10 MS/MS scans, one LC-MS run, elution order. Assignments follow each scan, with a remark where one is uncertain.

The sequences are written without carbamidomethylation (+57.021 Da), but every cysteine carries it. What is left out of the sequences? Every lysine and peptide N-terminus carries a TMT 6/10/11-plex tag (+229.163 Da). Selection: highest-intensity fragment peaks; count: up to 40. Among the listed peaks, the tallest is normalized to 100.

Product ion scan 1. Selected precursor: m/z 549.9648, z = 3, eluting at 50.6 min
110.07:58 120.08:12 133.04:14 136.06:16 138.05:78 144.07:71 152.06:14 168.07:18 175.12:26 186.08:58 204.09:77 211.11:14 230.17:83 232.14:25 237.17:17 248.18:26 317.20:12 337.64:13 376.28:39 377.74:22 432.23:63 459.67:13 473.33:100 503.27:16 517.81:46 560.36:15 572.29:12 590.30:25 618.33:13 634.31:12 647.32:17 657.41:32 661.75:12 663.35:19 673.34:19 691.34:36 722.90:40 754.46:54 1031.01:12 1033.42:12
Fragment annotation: 138.05 [oxonium HexNAc fragment], 144.07 [oxonium HexNAc fragment], 168.07 [oxonium HexNAc-2H2O], 186.08 [oxonium HexNAc-H2O], 204.09 [oxonium HexNAc], 230.17 [tag ion], 237.17 [y2 2+], 317.20 [b1], 376.28 [y1], 377.74 [y5 2+], 432.23 [b2], 473.33 [y2], 503.27 [b3], 560.36 [y3], 572.29 [b4-H2O], 590.30 [b4], 657.41 [y4], 663.35 [a5], 673.34 [b5-H2O], 691.34 [b5], 722.90 [Y0 2+], 754.46 [y5]
Candidate peptides:
- SDASTPPSPK with O-linked sugar of composition HexNAc1 (+203.079 Da) (unlocalised) | 0.90

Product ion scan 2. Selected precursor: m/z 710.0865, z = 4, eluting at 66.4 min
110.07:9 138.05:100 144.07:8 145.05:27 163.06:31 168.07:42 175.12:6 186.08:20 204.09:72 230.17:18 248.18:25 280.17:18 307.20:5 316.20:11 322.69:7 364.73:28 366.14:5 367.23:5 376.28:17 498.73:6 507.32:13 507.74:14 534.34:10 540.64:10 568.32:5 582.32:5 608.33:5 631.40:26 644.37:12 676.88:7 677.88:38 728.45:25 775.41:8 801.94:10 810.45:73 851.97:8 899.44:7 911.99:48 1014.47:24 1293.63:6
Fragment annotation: 110.07 [immonium H], 138.05 [oxonium HexNAc fragment], 144.07 [oxonium HexNAc fragment], 168.07 [oxonium HexNAc-2H2O], 186.08 [oxonium HexNAc-H2O], 204.09 [oxonium HexNAc], 230.17 [tag ion], 322.69 [y3 2+], 366.14 [oxonium HexHexNAc], 376.28 [y1], 507.32 [y2], 540.64 [Y0 3+], 608.33 [Y1 3+], 644.37 [y3], 775.41 [y4], 810.45 [Y0 2+], 911.99 [Y1 2+]
Candidate peptides:
- N[+1216.4229]STTLVMHMK via the M+1 peak | 0.90
Modified residues: an N-glycan of composition HexNAc2Hex5 on N1
Share of listed intensity explained: 57%
Backbone bonds with an ion: 4 of 9
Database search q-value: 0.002
From protein: Prolow-density lipoprotein receptor-related protein 1 (Lrp1, Q91ZX7)
Organism: Mus musculus

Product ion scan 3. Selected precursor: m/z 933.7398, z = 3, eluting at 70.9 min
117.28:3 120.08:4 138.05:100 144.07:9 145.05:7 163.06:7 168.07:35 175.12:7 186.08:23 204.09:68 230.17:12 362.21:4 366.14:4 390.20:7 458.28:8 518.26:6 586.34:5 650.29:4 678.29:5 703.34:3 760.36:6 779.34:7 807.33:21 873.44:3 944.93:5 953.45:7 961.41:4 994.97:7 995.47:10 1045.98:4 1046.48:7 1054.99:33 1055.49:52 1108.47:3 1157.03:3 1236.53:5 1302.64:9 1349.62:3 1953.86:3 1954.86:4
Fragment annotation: 120.08 [immonium F], 138.05 [oxonium HexNAc fragment], 144.07 [oxonium HexNAc fragment], 168.07 [oxonium HexNAc-2H2O], 175.12 [y1], 186.08 [oxonium HexNAc-H2O], 204.09 [oxonium HexNAc], 230.17 [tag ion], 362.21 [a1], 366.14 [oxonium HexHexNAc], 390.20 [b1], 518.26 [b2], 650.29 [a3], 678.29 [b3], 779.34 [a4], 807.33 [b4], 953.45 [Y0 2+], 961.41 [b6], 1054.99 [Y1 2+], 1055.49 [Y1 2+ isotope], 1108.47 [b7], 1236.53 [b8], 1349.62 [b9]
Candidate peptides:
- CQCEPGFQLGPNN[+892.3172]R via the M+1 peak | 0.90
Modified residues: an N-glycan of composition HexNAc2Hex3 on N13
Share of listed intensity explained: 82%
Backbone bonds with an ion: 9 of 13
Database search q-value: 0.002
From protein: EGF-containing fibulin-like extracellular matrix protein 2 (Efemp2, Q9WVJ9)
Organism: Mus musculus

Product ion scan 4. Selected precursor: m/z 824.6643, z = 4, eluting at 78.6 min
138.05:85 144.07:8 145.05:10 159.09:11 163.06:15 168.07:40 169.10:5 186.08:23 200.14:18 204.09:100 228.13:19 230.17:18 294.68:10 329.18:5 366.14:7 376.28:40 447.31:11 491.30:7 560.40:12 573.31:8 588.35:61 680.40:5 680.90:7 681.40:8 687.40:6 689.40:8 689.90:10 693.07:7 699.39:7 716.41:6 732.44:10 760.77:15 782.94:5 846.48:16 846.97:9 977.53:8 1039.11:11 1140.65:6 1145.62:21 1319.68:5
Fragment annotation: 138.05 [oxonium HexNAc fragment], 144.07 [oxonium HexNAc fragment], 159.09 [immonium W], 168.07 [oxonium HexNAc-2H2O], 186.08 [oxonium HexNAc-H2O], 204.09 [oxonium HexNAc], 230.17 [tag ion], 294.68 [y3 2+], 366.14 [oxonium HexHexNAc], 376.28 [y1], 491.30 [y2], 588.35 [y3], 680.90 [b8 2+], 681.40 [b8 2+ isotope], 693.07 [Y0 3+], 699.39 [y4-H2O], 760.77 [Y1 3+], 1039.11 [Y0 2+], 1140.65 [Y1 2+]
Candidate peptides:
- KITAN[+1216.4229]STWEPDK via the M+2 peak | 0.90
Modified residues: an N-glycan of composition HexNAc2Hex5 on N5
Share of listed intensity explained: 69%
Backbone bonds with an ion: 4 of 11
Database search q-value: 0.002
From protein: Complement C1s-1 subcomponent (C1s1, Q8CG14)
Organism: Mus musculus

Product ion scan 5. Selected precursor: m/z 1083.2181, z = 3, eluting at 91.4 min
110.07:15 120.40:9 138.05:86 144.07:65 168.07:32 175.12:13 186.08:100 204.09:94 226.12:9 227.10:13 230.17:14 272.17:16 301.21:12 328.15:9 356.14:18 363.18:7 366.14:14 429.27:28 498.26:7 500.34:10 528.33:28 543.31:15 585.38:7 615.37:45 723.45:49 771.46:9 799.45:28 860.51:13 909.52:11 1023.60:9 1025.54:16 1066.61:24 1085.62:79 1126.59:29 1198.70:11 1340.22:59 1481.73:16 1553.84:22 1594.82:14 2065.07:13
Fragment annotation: 110.07 [immonium H], 138.05 [oxonium HexNAc fragment], 144.07 [oxonium HexNAc fragment], 168.07 [oxonium HexNAc-2H2O], 175.12 [y1], 186.08 [oxonium HexNAc-H2O], 204.09 [oxonium HexNAc], 226.12 [int PQ], 227.10 [int PE], 230.17 [tag ion], 272.17 [y2], 301.21 [b1], 328.15 [int PET], 356.14 [int PEE], 363.18 [int PQH], 366.14 [oxonium HexHexNAc], 429.27 [b2], 500.34 [a3], 528.33 [b3], 543.31 [y9 2+], 615.37 [b4], 723.45 [y6], 771.46 [a6], 799.45 [b6], 860.51 [y7], 1025.54 [b8], 1085.62 [y9], 1126.59 [b9], 1198.70 [y10], 1340.22 [Y0 2+], 1481.73 [b12], 1553.84 [y13], 1594.82 [b13], 2065.07 [y18]
Candidate peptides:
- AQVSPSPETPEEIPQHPQLLPR and O-linked sugar of composition HexNAc2Hex1 (+568.212 Da), position not fixed by the fragments | 0.90

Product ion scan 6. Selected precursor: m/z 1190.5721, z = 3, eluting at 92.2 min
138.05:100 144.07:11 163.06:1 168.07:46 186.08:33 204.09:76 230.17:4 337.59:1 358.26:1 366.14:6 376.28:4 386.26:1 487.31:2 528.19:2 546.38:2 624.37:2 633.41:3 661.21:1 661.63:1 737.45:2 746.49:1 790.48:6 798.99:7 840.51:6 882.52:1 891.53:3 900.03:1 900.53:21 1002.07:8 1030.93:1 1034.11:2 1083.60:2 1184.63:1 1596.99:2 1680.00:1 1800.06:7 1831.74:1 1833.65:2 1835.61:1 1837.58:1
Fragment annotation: 138.05 [oxonium HexNAc fragment], 144.07 [oxonium HexNAc fragment], 168.07 [oxonium HexNAc-2H2O], 186.08 [oxonium HexNAc-H2O], 204.09 [oxonium HexNAc], 230.17 [tag ion], 358.26 [a2], 366.14 [oxonium HexHexNAc], 376.28 [y1], 386.26 [b2], 487.31 [b3], 528.19 [oxonium Hex2HexNAc], 546.38 [y3], 624.37 [b4], 633.41 [y4], 737.45 [b5], 746.49 [y5], 798.99 [Y0 2+], 900.53 [Y1 2+], 1002.07 [Y2 2+], 1596.99 [Y0], 1800.06 [Y1]
Candidate peptides:
- GVTHLNISGLK with an N-glycan of about 1972 Da, composition not settled, taking the precursor as the M+1 isotope peak | 0.90

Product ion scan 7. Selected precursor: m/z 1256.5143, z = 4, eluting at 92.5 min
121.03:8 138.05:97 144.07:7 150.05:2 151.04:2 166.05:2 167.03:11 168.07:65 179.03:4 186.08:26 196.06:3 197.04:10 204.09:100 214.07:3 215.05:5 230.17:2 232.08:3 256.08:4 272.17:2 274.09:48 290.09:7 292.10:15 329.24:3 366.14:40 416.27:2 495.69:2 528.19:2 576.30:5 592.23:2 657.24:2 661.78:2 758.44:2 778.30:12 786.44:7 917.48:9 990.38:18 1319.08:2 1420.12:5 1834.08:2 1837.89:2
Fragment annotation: no assignments
Candidate peptides: unassigned

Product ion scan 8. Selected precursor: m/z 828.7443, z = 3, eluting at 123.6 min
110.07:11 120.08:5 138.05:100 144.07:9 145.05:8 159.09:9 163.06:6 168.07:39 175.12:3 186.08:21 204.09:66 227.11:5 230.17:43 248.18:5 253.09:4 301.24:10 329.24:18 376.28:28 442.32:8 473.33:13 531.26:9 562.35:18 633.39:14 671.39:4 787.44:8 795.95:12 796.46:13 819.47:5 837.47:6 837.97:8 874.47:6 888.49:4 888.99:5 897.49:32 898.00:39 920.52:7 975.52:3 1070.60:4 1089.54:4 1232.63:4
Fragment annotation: 138.05 [oxonium HexNAc fragment], 144.07 [oxonium HexNAc fragment], 159.09 [immonium W], 168.07 [oxonium HexNAc-2H2O], 186.08 [oxonium HexNAc-H2O], 204.09 [oxonium HexNAc], 230.17 [tag ion], 301.24 [a1], 329.24 [b1], 376.28 [y1], 442.32 [b2], 562.35 [y2], 633.39 [y3], 671.39 [b4], 795.95 [Y0 2+], 796.46 [Y0 2+ isotope], 819.47 [y4], 897.49 [Y1 2+], 898.00 [Y1 2+ isotope], 920.52 [y5]
Candidate peptides:
- VIN[+892.3172]DTWAWK via the M+1 peak | 0.90
Modified residues: an N-glycan of composition HexNAc2Hex3 on N3
Share of listed intensity explained: 80%
Backbone bonds with an ion: 7 of 8
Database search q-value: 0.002
From protein: Hypoxia up-regulated protein 1 (Hyou1, Q9JKR6)
Organism: Mus musculus

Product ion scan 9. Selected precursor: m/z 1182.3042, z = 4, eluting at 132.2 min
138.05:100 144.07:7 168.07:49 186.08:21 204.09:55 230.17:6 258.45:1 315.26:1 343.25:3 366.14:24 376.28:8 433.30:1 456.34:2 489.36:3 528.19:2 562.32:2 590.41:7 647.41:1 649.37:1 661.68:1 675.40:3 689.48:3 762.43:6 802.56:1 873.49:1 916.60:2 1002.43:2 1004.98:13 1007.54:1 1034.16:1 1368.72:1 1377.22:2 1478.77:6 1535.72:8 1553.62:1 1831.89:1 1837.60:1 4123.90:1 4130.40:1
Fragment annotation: 138.05 [oxonium HexNAc fragment], 144.07 [oxonium HexNAc fragment], 168.07 [oxonium HexNAc-2H2O], 186.08 [oxonium HexNAc-H2O], 204.09 [oxonium HexNAc], 230.17 [tag ion], 366.14 [oxonium HexHexNAc], 376.28 [y1], 489.36 [y2], 528.19 [oxonium Hex2HexNAc], 562.32 [b3], 590.41 [y3], 647.41 [a4], 675.40 [b4], 689.48 [y4], 762.43 [b5], 802.56 [y5], 916.60 [y6], 1377.22 [Y0 2+], 1478.77 [Y1 2+]
Candidate peptides:
- AFNISPNDTSSGSCGINLVTLK carrying about 1972 Da of N-glycan of unsettled composition, taking the precursor as the M+1 isotope peak | 0.90

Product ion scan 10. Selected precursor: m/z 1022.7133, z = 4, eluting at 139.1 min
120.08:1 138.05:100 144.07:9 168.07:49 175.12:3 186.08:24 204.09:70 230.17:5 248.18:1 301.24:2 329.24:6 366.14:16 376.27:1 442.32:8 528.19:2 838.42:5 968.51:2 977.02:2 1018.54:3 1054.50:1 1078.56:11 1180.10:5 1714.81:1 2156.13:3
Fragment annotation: 120.08 [immonium F], 138.05 [oxonium HexNAc fragment], 144.07 [oxonium HexNAc fragment], 168.07 [oxonium HexNAc-2H2O], 175.12 [y1], 186.08 [oxonium HexNAc-H2O], 204.09 [oxonium HexNAc], 230.17 [tag ion], 301.24 [a1], 329.24 [b1], 366.14 [oxonium HexHexNAc], 442.32 [b2], 528.19 [oxonium Hex2HexNAc], 838.42 [y6], 977.02 [Y0 2+], 1054.50 [y8], 1078.56 [Y1 2+], 1180.10 [Y2 2+], 2156.13 [Y1]
Candidate peptides:
- VLPFNVTDYCQLVR with an N-glycan of about 2134 Da, composition not settled, taking the precursor as the M+1 isotope peak | 0.90

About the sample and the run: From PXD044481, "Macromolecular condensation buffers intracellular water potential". Source organism: Mus musculus. The enzyme used for digestion was trypsin. Precursors were fragmented using HCD; instrument: Q Exactive.